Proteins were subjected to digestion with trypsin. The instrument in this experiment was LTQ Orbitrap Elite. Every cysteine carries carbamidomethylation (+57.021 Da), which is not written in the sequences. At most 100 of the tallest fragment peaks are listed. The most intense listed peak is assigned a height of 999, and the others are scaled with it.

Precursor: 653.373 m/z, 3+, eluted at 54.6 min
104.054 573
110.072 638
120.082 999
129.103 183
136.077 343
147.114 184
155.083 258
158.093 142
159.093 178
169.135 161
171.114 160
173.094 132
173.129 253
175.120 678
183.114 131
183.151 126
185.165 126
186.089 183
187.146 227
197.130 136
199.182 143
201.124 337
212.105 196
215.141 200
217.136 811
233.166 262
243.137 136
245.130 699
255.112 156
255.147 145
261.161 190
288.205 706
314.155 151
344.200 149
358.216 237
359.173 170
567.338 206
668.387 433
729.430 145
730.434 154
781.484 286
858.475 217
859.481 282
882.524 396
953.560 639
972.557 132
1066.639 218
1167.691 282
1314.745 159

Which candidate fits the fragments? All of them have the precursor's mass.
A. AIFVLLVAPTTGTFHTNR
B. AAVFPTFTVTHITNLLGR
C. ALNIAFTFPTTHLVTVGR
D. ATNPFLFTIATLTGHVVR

ATNPFLFTIATLTGHVVR, option D. Ion types: b and y; matched: 1 for A, 1 for B, 2 for C and 9 for D.

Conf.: almost certain, 99%
Annotation: Imm-H at 110.072, Imm-F at 120.082, b2-H2O at 155.083, y1-NH3 at 158.093, b2 at 173.094, y1 at 175.120, int. PFL at 358.216, int. NPF at 359.173, y5 at 567.338, y6 at 668.387, y7 at 781.484, y8 at 882.524, y9 at 953.560, y10 at 1066.639, y11 at 1167.691, y12 at 1314.745